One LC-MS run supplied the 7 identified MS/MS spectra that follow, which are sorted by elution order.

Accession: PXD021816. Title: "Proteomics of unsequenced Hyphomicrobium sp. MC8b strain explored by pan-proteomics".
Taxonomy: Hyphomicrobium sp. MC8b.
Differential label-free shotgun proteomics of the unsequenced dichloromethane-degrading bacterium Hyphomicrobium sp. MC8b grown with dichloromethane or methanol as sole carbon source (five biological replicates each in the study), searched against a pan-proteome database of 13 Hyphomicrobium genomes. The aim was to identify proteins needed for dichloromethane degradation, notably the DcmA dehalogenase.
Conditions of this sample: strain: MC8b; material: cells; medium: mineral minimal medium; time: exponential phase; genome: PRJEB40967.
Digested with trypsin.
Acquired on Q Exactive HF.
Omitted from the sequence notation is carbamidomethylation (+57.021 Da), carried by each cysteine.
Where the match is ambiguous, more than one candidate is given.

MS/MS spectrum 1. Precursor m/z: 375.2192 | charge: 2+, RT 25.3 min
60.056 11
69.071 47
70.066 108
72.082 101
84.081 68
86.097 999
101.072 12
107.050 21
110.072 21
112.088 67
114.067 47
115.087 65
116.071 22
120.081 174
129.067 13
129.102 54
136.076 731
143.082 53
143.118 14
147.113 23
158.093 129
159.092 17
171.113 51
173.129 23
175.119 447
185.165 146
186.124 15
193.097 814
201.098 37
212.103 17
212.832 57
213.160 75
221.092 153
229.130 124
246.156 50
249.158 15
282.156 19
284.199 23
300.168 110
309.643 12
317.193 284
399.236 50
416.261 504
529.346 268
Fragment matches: 72.082 V immonium | 86.097 L/I immonium | 112.088 R-NH3 immonium | 115.087 AA-CO internal | 136.076 Y immonium | 143.082 AA internal | 143.118 VA-CO internal | 158.093 y1-NH3 | 171.113 VA internal | 175.119 y1 | 185.165 IV-CO internal | 193.097 a2 | 213.160 IV internal | 221.092 b2 | 229.130 y2-NH3 | 246.156 y2 | 284.199 IVA internal | 300.168 y3-NH3 | 317.193 y3 | 399.236 y4-NH3 | 416.261 y4 | 529.346 y5
Best match: GYIVAAR
Posterior probability: 0.98
Formula: C34H56N10O9 | Share of listed intensity explained: 86% | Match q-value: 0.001 | Stretches of unproven order: G1-Y2

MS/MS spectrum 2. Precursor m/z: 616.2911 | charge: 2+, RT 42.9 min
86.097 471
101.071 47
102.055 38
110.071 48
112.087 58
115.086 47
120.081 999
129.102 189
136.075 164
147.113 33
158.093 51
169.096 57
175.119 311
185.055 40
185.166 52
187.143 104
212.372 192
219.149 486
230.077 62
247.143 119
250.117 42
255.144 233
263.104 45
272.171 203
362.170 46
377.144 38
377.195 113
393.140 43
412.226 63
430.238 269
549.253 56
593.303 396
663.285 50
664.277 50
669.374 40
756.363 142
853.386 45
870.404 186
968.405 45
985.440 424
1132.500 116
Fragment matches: 112.087 R-NH3 immonium | 120.081 F immonium | 136.075 Y immonium | 158.093 y1-NH3 | 175.119 y1 | 219.149 a2 | 230.077 DN internal | 247.143 b2 | 255.144 y2-NH3 | 263.104 FD internal | 272.171 y2 | 362.170 b3 | 377.144 FDN internal | 393.140 DNY internal | 412.226 y4-H2O | 430.238 y4 | 593.303 y5 | 756.363 y6 | 853.386 y7-NH3 | 870.404 y7 | 968.405 y8-NH3 | 985.440 y8 | 1132.500 y9
Best match: VFDNYYGTPR
Posterior probability: 0.99
Formula: C57H78N14O17 | Share of listed intensity explained: 73% | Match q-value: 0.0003 | Stretches of unproven order: G7-T8

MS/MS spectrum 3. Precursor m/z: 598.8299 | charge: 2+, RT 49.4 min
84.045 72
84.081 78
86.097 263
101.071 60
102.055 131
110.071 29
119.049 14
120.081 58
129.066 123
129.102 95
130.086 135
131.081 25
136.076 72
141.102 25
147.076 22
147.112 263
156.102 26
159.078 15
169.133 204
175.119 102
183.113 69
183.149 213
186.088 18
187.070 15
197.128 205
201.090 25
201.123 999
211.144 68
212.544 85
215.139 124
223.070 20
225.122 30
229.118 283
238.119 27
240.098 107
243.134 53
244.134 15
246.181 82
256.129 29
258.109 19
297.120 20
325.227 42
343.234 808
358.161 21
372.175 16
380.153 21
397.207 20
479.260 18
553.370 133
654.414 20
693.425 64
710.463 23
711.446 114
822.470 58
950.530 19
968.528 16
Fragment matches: 84.045 E-H2O immonium | 84.081 K-NH3 immonium | 86.097 L/I immonium | 101.071 Q immonium | 102.055 E immonium | 129.102 y1-H2O | 130.086 y1-NH3 | 131.081 GT-CO internal | 147.112 y1 | 159.078 GT internal | 169.133 PV-CO internal | 183.149 PI-CO internal | 186.088 QG internal | 197.128 PV internal | 201.123 a2 | 211.144 PI internal | 215.139 LE-CO internal | 225.122 LE-H2O internal | 229.118 b2 | 238.119 GTP-H2O internal | 240.098 EQ-H2O internal | 243.134 LE internal | 246.181 y2 | 256.129 GTP internal | 258.109 EQ internal | 343.234 y3 | 358.161 b3 | 553.370 y5 | 654.414 y6 | 693.425 y7-H2O | 711.446 y7 | 822.470 y8-NH3 | 950.530 y9-H2O
Best match: DLEQGTPIPVK
Posterior probability: 0.99
Formula: C53H89N13O18 | Share of listed intensity explained: 85% | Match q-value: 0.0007 | Stretches of unproven order: D1-L2, P7-I8

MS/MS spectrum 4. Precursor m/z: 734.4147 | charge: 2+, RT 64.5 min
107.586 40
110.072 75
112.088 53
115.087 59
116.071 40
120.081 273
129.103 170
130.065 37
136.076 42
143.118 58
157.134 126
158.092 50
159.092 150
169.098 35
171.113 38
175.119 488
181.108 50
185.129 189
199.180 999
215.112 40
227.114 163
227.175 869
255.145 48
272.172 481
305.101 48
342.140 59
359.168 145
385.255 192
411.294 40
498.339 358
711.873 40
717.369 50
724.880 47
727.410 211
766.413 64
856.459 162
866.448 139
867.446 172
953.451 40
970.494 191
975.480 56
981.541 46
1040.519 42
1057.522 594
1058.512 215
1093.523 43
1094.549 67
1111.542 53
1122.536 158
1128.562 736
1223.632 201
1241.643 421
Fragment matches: 112.088 R-NH3 immonium | 157.134 IA-CO internal | 158.092 y1-NH3 | 175.119 y1 | 185.129 IA internal | 199.180 a2 | 227.175 b2 | 255.145 y2-NH3 | 272.172 y2 | 385.255 y3 | 411.294 b4 | 498.339 y4 | 727.410 y6 | 856.459 y7 | 953.451 b9-NH3 | 970.494 b9 | 1057.522 y9 | 1111.542 y10-NH3 | 1128.562 y10 | 1223.632 y11-H2O | 1241.643 y11
Best match: LIIASNENDILPR
Posterior probability: 0.99
Formula: C64H110N18O21 | Share of listed intensity explained: 71% | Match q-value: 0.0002 | Stretches of unproven order: S5-N6, N8-D9

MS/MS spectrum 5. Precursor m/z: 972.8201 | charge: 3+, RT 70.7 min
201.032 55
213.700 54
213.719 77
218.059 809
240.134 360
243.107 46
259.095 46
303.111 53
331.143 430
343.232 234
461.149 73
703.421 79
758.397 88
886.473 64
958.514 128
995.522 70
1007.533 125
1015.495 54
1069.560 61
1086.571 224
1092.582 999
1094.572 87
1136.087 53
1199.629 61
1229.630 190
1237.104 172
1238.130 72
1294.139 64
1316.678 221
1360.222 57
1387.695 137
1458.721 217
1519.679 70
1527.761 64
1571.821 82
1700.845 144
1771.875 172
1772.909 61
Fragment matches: 218.059 b2 | 331.143 b3 | 461.149 SDEE internal | 703.421 y5 | 886.473 y15(2+) | 995.522 y7 | 1092.582 y8 | 1136.087 y19(2+) | 1229.630 y9 | 1237.104 y21(2+) | 1316.678 y10 | 1387.695 y11 | 1458.721 b13 | 1571.821 y13 | 1700.845 y14
Best match: GCIISDEELKAEIAASHPYETWLKR
Posterior probability: 0.99
Formula: C129H202N34O41S | Share of listed intensity explained: 62% | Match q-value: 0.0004 | Stretches of unproven order: G1-C2, S5-D6, E7-K10, Y19-E20, T21-R25

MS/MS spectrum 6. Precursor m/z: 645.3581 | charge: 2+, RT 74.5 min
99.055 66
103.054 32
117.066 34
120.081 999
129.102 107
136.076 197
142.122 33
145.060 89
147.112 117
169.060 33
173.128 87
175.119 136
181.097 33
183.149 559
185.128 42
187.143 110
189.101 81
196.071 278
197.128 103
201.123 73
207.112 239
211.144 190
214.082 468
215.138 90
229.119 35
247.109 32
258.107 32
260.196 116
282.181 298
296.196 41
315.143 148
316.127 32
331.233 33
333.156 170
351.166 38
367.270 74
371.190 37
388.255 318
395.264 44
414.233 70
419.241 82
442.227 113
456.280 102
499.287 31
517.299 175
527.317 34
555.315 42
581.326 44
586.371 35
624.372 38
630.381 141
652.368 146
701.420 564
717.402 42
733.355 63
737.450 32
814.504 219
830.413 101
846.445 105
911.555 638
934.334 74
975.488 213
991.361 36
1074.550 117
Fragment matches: 117.066 a2 | 120.081 F immonium | 129.102 y1-H2O | 145.060 b2 | 147.112 y1 | 183.149 PI-CO internal | 185.128 IA internal | 211.144 PI internal | 214.082 b3-H2O | 258.107 EGA internal | 260.196 y2 | 282.181 PIA internal | 331.233 y3 | 371.190 ALEG internal | 388.255 y4 | 395.264 PIAL internal | 456.280 y9(2+) | 499.287 y5-H2O | 517.299 y5 | 581.326 PIALEG internal | 630.381 y6 | 701.420 y7 | 814.504 y8 | 911.555 y9
Best match: GSSFPIALEGALK
Posterior probability: 0.99
Formula: C59H96N14O18 | Share of listed intensity explained: 61% | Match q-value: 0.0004 | Stretches of unproven order: G1-S2, S3-F4

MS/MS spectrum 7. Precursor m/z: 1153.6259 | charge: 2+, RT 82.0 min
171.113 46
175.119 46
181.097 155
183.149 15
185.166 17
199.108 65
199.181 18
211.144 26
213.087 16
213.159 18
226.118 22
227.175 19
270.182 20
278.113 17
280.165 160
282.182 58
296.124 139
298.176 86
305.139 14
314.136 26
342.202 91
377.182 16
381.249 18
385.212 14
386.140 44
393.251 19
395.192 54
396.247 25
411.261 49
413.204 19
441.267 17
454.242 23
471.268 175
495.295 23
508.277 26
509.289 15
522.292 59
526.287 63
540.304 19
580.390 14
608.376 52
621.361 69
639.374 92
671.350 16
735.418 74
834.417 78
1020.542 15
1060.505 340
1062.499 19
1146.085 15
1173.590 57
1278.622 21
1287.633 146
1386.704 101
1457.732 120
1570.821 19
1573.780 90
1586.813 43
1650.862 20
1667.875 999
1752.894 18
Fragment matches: 175.119 y1 | 199.181 a2 | 227.175 b2 | 282.182 PIA internal | 342.202 b3 | 381.249 VPIA internal | 413.204 LDPS internal | 454.242 y4-NH3 | 471.268 y4 | 508.277 b5-H2O | 526.287 b5 | 671.350 y6 | 834.417 y7 | 1060.505 y9 | 1173.590 y10 | 1287.633 y11
Best match: LLDPSVPIAINLPEYAEPAQR
Posterior probability: 0.99
Formula: C105H168N26O32 | Share of listed intensity explained: 29% | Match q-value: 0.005 | Stretches of unproven order: P4-S5, V6-I10, P13-E14, A16-E17, P18-Q20